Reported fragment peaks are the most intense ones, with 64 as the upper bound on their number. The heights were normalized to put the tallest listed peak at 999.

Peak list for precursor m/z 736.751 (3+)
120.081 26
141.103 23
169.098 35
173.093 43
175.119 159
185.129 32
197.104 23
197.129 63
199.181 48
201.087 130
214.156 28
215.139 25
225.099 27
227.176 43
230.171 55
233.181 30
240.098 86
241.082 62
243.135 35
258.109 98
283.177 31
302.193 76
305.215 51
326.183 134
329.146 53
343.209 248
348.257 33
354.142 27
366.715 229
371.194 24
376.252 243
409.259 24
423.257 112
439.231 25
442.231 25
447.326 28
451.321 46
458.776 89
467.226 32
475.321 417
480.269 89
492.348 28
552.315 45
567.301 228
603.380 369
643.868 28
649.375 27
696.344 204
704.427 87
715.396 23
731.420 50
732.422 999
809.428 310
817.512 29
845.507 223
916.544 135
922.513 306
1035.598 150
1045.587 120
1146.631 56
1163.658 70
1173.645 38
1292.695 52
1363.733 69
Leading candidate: [TMTpro]-AVQEIAEQLLLESHPAR (0.99)
PTMs: a TMTpro tag on the N-terminus
Elemental formula: C91[13C]7H163N25[15N]2O30
Share of listed intensity explained: 84%
Backbone bonds with an ion: 15 of 16
Protein: Dystonin (Dst, A0A8I5ZQD4)
Position in protein: 935-951
Taxon: Rattus norvegicus
Precursor neutral mass: 2207.231 Da
Order taken from the database: P15-A16
Assignments: 141.103 = PA-CO internal, 169.098 = PA internal, 173.093 = AE-CO internal, 175.119 = y1, 185.129 = IA internal, 197.104 = SH-CO internal, 199.181 = LL-CO internal, 201.087 = AE internal, 215.139 = EI-CO internal, 225.099 = SH internal, 227.176 = LL internal, 240.098 = QE-H2O internal, 243.135 = EI internal, 258.109 = QE internal, 305.215 = tag ion, 326.183 = y3-NH3, 329.146 = AEQ internal, 343.209 = y3, 348.257 = a1, 354.142 = ESH internal, 371.194 = QEI internal, 376.252 = b1, 442.231 = QEIA internal, 447.326 = a2, 467.226 = LESH internal, 475.321 = b2, 480.269 = y4, 567.301 = y5, 603.380 = b3, 696.344 = y6, 704.427 = a4, 715.396 = b4-NH3, 732.422 = b4, 809.428 = y7, 817.512 = a5, 845.507 = b5, 916.544 = b6, 922.513 = y8, 1035.598 = y9, 1045.587 = b7, 1146.631 = y10-NH3, 1163.658 = y10, 1173.645 = b8, 1292.695 = y11, 1363.733 = y12

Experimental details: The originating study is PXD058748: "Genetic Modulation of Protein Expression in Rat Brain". Source organism: Rattus norvegicus. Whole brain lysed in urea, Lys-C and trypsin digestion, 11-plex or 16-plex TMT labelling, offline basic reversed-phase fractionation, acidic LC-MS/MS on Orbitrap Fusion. Experimental condition: material: whole brain. The digest was prepared with trypsin. Precursors were fragmented using HCD; instrument: Orbitrap Fusion.